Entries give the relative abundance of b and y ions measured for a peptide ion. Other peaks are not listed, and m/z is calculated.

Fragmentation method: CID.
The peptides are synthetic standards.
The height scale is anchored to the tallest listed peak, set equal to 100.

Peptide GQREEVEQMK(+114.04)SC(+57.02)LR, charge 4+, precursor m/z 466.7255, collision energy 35
956.443 (1)(b8+) 908.444 (2)(y6+) 828.385 (3)(b7+) 777.404 (4)(y5+) 761.853 (1)(y11++)
708.830 (1)(b11++) 699.342 (14)(b6+) 697.332 (4)(y10++) 665.314 (7)(b10++) 632.810 (46)(y9++)
602.958 (5)(y13+++) 600.274 (25)(b5+) 583.276 (47)(y8++) 563.928 (2)(b13+++) 560.271 (61)(y12+++)
544.245 (17)(b9++) 535.266 (100)(y4+) 526.233 (8)(b12+++) 518.755 (21)(y7++) 508.238 (2)(y11+++)
478.725 (8)(b8++) 472.889 (3)(b11+++) 471.231 (4)(b4+) 454.726 (61)(y6++) 448.234 (62)(y3+)
443.879 (51)(b10+++) 422.209 (27)(y9+++) 414.696 (21)(b7++) 389.205 (28)(y5++) 350.175 (28)(b6++)
346.172 (6)(y7+++) 342.188 (7)(b3+) 303.486 (1)(y6+++) 300.640 (10)(b5++) 288.203 (11)(y2+)
268.136 (6)(y4++) 259.806 (2)(y5+++) 236.119 (1)(b4++) 186.087 (5)(b2+) 175.119 (4)(y1+)
171.598 (1)(b3++)

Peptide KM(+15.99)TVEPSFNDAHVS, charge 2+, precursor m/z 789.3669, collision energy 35
1449.631 (3)(y13+) 1302.596 (6)(y12+) 1236.557 (9)(b11+) 1201.548 (4)(y11+) 1165.519 (12)(b10+)
1102.480 (9)(y10+) 1050.492 (2)(b9+) 973.437 (39)(y9+) 936.450 (2)(b8+) 876.385 (2)(y8+)
736.846 (100)(b13++) 725.319 (12)(y13++) 687.311 (57)(b12++) 642.284 (4)(y6+) 605.296 (15)(b5+)
528.241 (1)(y5+) 476.254 (3)(b4+) 413.214 (7)(y4+) 395.194 (1)(b7++) 342.177 (3)(y3+)
276.138 (2)(b2+)

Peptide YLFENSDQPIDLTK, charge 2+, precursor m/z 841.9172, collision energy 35
1536.722 (9)(b13+) 1519.764 (3)(y13+) 1435.674 (14)(b12+) 1406.680 (21)(y12+) 1322.590 (13)(b11+)
1259.611 (24)(y11+) 1207.563 (20)(b10+) 1130.569 (40)(y10+) 1094.479 (2)(b9+) 1016.526 (26)(y9+)
997.426 (30)(b8+) 929.494 (19)(y8+) 869.368 (11)(b7+) 814.467 (31)(y7+) 760.386 (4)(y13++)
754.341 (3)(b6+) 703.844 (49)(y12++) 686.408 (100)(y6+) 667.309 (9)(b5+) 589.356 (2)(y5+)
565.788 (3)(y10++) 553.266 (7)(b4+) 476.271 (28)(y4+) 424.223 (6)(b3+) 361.245 (11)(y3+)
277.155 (9)(b2+) 248.160 (4)(y2+)

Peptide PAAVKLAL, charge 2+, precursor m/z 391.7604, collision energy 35
685.461 (40)(y7+) 651.419 (11)(b7+) 614.424 (100)(y6+) 580.382 (10)(b6+) 543.386 (20)(y5+)
467.298 (5)(b5+) 444.318 (13)(y4+) 339.203 (12)(b4+) 326.213 (34)(b7++) 316.223 (2)(y3+)
290.694 (3)(b6++) 240.134 (14)(b3+) 203.139 (9)(y2+) 169.097 (40)(b2+) 132.102 (6)(y1+)

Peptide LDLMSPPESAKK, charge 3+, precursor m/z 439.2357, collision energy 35
843.457 (2)(y8+) 756.425 (2)(y7+) 659.372 (2)(y6+) 601.808 (20)(y11++) 585.297 (1)(b11++)
544.294 (100)(y10++) 487.752 (17)(y9++) 473.243 (1)(b4+) 433.277 (3)(y4+) 422.232 (35)(y8++)
378.716 (15)(y7++) 342.202 (5)(b3+) 229.118 (13)(b2+)

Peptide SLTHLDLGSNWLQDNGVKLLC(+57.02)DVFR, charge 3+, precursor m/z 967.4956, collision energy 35
1850.903 (1)(b17+) 1676.879 (1)(y14+) 1580.770 (6)(b14+) 1563.795 (5)(y13+) 1465.743 (3)(b13+)
1435.736 (4)(y12+) 1363.684 (3)(b24++) 1350.682 (6)(y23++) 1337.685 (19)(b12+) 1320.709 (13)(y11+)
1300.158 (7)(y22++) 1290.150 (3)(b23++) 1240.616 (13)(b22++) 1231.628 (59)(y21++) 1224.601 (10)(b11+)
1206.666 (9)(y10+) 1183.102 (3)(b21++) 1175.086 (100)(y20++) 1149.645 (5)(y9+) 1117.573 (46)(y19++)
1103.087 (7)(b20++) 1061.031 (76)(y18++) 1050.576 (17)(y8+) 1046.545 (7)(b19++) 1038.521 (13)(b10+)
1032.520 (25)(y17++) 990.003 (11)(b18++) 989.004 (4)(y16++) 931.983 (17)(y15++) 925.955 (10)(b17++)
924.479 (26)(b9+) 922.482 (30)(y7+) 876.421 (14)(b16++) 847.910 (5)(b15++) 838.943 (12)(y14++)
837.446 (12)(b8+) 809.397 (20)(y6+) 790.889 (5)(b14++) 782.401 (15)(y13++) 780.425 (22)(b7+)
733.375 (3)(b13++) 718.372 (11)(y12++) 696.313 (14)(y5+) 669.346 (5)(b12++) 667.341 (25)(b6+)
660.858 (33)(y11++) 612.804 (2)(b11++) 603.837 (4)(y10++) 575.326 (3)(y9++) 552.314 (17)(b5+)
536.283 (6)(y4+) 525.792 (7)(y8++) 461.744 (1)(y7++) 439.230 (8)(b4+) 421.256 (18)(y3+)
334.174 (1)(b6++) 322.187 (1)(y2+) 302.171 (1)(b3+)

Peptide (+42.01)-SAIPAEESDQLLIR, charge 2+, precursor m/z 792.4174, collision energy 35
1409.716 (26)(b13+) 1296.632 (17)(b12+) 1270.664 (37)(y11+) 1183.548 (9)(b11+) 1173.611 (1)(y10+)
1102.574 (3)(y9+) 1070.464 (2)(b10+) 973.531 (6)(y8+) 844.489 (6)(y7+) 827.378 (2)(b8+)
757.457 (8)(y6+) 740.346 (2)(b7+) 727.896 (2)(y13++) 692.378 (5)(y12++) 642.430 (3)(y5+)
635.836 (100)(y11++) 611.304 (2)(b6+) 514.371 (8)(y4+) 482.261 (1)(b5+) 401.287 (8)(y3+)
314.171 (7)(b3+) 288.203 (9)(y2+)

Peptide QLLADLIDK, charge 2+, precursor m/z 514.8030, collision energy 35
787.456 (50)(y7+) 674.372 (80)(y6+) 603.335 (100)(y5+) 488.308 (40)(y4+) 394.232 (60)(y7++)
375.224 (20)(y3+) 355.234 (10)(b3+) 262.140 (30)(y2+) 242.150 (10)(b2+)

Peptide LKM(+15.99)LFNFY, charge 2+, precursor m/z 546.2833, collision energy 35
978.475 (3)(y7+) 910.486 (44)(b7+) 850.380 (15)(y6+) 763.417 (29)(b6+) 703.345 (7)(y5+)
649.374 (48)(b5+) 590.261 (24)(y4+) 502.306 (46)(b4+) 489.741 (12)(y7++) 455.746 (100)(b7++)
443.193 (26)(y3+) 389.222 (7)(b3+) 382.212 (3)(b6++) 329.150 (36)(y2+) 325.191 (1)(b5++)
242.186 (12)(b2+) 182.081 (16)(y1+)

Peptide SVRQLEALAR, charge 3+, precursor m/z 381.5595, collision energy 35
784.431 (4)(b7+) 713.394 (7)(b6+) 584.352 (11)(b5+) 559.320 (25)(y5+) 528.320 (3)(y9++)
484.780 (1)(b9++) 478.785 (65)(y8++) 471.267 (10)(b4+) 449.261 (18)(b8++) 430.277 (100)(y4+)
392.719 (20)(b7++) 359.240 (38)(y3+) 357.201 (92)(b6++) 343.209 (30)(b3+) 336.706 (5)(y6++)
292.679 (24)(b5++) 280.164 (3)(y5++) 246.156 (31)(y2+) 236.137 (2)(b4++) 215.642 (11)(y4++)
187.108 (14)(b2+) 180.124 (4)(y3++) 175.119 (4)(y1+)

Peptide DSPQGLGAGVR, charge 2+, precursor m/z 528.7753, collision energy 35
882.432 (2)(b10+) 854.484 (3)(y9+) 783.363 (1)(b9+) 757.432 (1)(y8+) 726.342 (4)(b8+)
655.305 (2)(b7+) 629.373 (9)(y7+) 598.283 (14)(b6+) 572.352 (3)(y6+) 485.199 (3)(b5+)
471.262 (4)(y10++) 459.267 (25)(y5+) 428.178 (100)(b4+) 402.246 (4)(y4+) 331.209 (6)(y3+)
274.187 (1)(y2+) 175.119 (2)(y1+)

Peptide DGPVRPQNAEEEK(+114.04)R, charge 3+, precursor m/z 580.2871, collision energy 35
1064.512 (6)(b10+) 989.465 (6)(y7+) 935.469 (16)(b9+) 875.422 (16)(y6+) 864.432 (9)(b8+)
804.385 (84)(y5+) 783.903 (59)(y12++) 782.871 (16)(b13++) 750.389 (16)(b7+) 735.376 (34)(y11++)
685.842 (59)(y10++) 675.342 (100)(y4+) 661.802 (22)(b12++) 607.792 (72)(y9++) 597.281 (12)(b11++)
546.299 (47)(y3+) 532.760 (59)(b10++) 525.278 (41)(b5+) 495.236 (16)(y7++) 468.238 (87)(b9++)
438.215 (22)(y6++) 432.720 (34)(b8++) 417.257 (56)(y2+) 402.696 (6)(y5++) 375.698 (6)(b7++)
369.177 (9)(b4+) 338.175 (6)(y4++) 270.108 (6)(b3+) 175.119 (3)(y1+)

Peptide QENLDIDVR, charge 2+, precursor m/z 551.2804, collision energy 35
844.452 (17)(y7+) 828.373 (31)(b7+) 730.409 (11)(y6+) 713.346 (4)(b6+) 617.325 (100)(y5+)
600.262 (6)(b5+) 502.298 (38)(y4+) 485.235 (4)(b4+) 422.730 (9)(y7++) 389.214 (60)(y3+)
372.151 (2)(b3+) 274.187 (69)(y2+) 258.108 (6)(b2+) 175.119 (6)(y1+)

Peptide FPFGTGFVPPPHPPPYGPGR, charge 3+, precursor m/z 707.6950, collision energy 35
1281.641 (23)(b12+) 1268.653 (3)(y12+) 1171.601 (2)(y11+) 1074.548 (5)(y10+) 1047.530 (2)(b10+)
987.505 (1)(y19++) 977.495 (3)(y9+) 950.477 (3)(b9+) 938.978 (30)(y18++) 868.435 (9)(b16++)
865.444 (22)(y17++) 853.424 (36)(b8+) 840.436 (86)(y8+) 836.933 (12)(y16++) 786.904 (22)(b15++)
757.899 (6)(y14++) 754.356 (3)(b7+) 743.383 (21)(y7+) 689.851 (8)(b13++) 684.365 (15)(y13++)
646.331 (17)(y6+) 641.324 (53)(b12++) 634.830 (100)(y12++) 607.287 (3)(b6+) 586.304 (15)(y11++)
550.266 (4)(b5+) 549.278 (4)(y5+) 537.778 (2)(y10++) 489.251 (2)(y9++) 449.218 (2)(b4+)
420.722 (69)(y8++) 392.197 (2)(b3+) 386.215 (4)(y4+) 372.195 (17)(y7++) 323.669 (7)(y6++)
245.128 (3)(b2+)